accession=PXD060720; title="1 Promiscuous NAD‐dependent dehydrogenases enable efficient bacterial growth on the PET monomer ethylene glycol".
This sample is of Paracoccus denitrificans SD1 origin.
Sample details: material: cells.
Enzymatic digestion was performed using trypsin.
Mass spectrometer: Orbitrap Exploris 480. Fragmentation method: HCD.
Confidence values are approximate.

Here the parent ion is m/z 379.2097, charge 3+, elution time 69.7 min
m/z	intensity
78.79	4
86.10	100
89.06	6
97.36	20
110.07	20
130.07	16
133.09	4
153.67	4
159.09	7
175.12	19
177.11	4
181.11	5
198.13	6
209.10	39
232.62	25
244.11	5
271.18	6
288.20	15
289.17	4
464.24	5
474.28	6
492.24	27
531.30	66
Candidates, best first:
1. HAPWIGWIR: 0.99
Elemental formula: C56H78N16O10
Calculated mass: 1134.6087 Da
Share of listed intensity explained: 77%
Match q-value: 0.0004
Protein: Membrane protein insertase YidC (yidC, A1B0E4)
Residues: 494-502
Protein's organism: Paracoccus denitrificans
Peaks accounted for:
ion	m/z
y1	175.12
y2	288.20
y3	474.28
y4	531.30
b2	209.10
b4	492.24
y2-NH3	271.18
a2	181.11
a4	464.24
internal GW	244.11
L/I immonium	86.10
H immonium	110.07
W immonium	159.09